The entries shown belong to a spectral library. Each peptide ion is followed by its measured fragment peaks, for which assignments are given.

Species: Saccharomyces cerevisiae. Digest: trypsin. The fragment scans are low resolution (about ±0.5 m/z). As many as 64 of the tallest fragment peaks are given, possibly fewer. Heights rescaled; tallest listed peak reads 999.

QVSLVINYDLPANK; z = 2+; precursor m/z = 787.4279
246.18, 118
250.16, 139
261.20, 271 "y2+"
268.19, 155
298.17, 120 "b3-NH3+"
312.20, 140
315.21, 158 "b3+"
388.22, 118
393.18, 289
397.22, 132
411.25, 188 "b4-NH3+ or y4-H2O+"
411.27, 208
412.26, 312 "y4-NH3+"
419.28, 128
428.29, 150 "b4+"
429.29, 602 "y4+"
430.29, 169 "y4+ M+1"
471.27, 154
482.34, 324
487.28, 158
488.33, 129
496.30, 120
507.27, 216
509.35, 250 "b5-H2O+"
510.33, 484 "b5-NH3+"
525.34, 202 "y5-NH3+"
526.32, 121
527.36, 389 "b5+"
533.28, 120
534.36, 120
541.31, 135
542.37, 335 "y5+"
544.30, 206
548.79, 120
575.33, 129
575.82, 120
584.27, 150
593.80, 126
599.33, 245
607.83, 177
620.37, 170
629.34, 180
633.01, 194
641.44, 140
643.84, 206
643.85, 217
646.32, 140
657.40, 158 "y6+"
667.35, 139
674.41, 128
690.40, 129
701.36, 150
712.88, 159
721.39, 118
754.50, 130 "b7+"
765.45, 210
778.47, 653 "p-H2O++"
778.96, 662
779.47, 999
815.44, 136
820.46, 247 "y7+"
888.37, 132
934.51, 386 "y8+"
935.51, 195 "y8+ M+1"
Match confidence: firm

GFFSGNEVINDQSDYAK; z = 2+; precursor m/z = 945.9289
235.15, 89
352.21, 212 "b3+"
381.25, 132 "y3+"
394.22, 99
411.24, 144 "a4+"
412.25, 91
439.23, 259 "b4+"
442.23, 102
468.26, 90 "a5+"
478.24, 109 "b5-H2O+ or y4-H2O+"
487.25, 132
496.28, 202 "y4+ or b5+"
565.28, 153 "y5-H2O+"
583.31, 487 "y5+"
584.28, 109 "y5+ M+1"
584.31, 149
593.28, 239 "b6-NH3+"
595.24, 84
610.30, 246 "b6+"
634.32, 87
695.33, 98
704.31, 166
711.37, 425 "y6+"
712.37, 86 "y6+ M+1"
721.33, 125 "b7-H2O+"
722.32, 453 "b7-NH3+"
723.32, 302
726.87, 140 "y13++"
739.34, 477 "b7+"
740.35, 187 "b7+ M+1"
770.39, 431 "y14++"
770.90, 128
771.89, 109
776.38, 98
810.41, 109 "a8+"
821.39, 435 "b8-NH3+"
822.39, 171 "b8-NH3+ M+1"
823.40, 241
826.40, 353 "y7+"
828.40, 156
838.41, 421 "b8+"
839.42, 106 "b8+ M+1"
843.93, 446 "y15++"
844.43, 343
844.93, 240
845.43, 228
928.46, 92
929.46, 111
934.48, 91 "b9-NH3+"
936.97, 209 "p-H2O++"
937.47, 372
937.96, 299
938.47, 185
940.44, 999 "y8+"
941.45, 439 "y8+ M+1"
942.44, 105
951.50, 311 "b9+"
952.50, 234 "b9+ M+1"
1053.53, 580 "y9+"
1054.54, 412 "y9+ M+1"
1055.53, 285
1153.61, 110
1154.62, 106
1281.66, 116 "y11+"
Match confidence: firm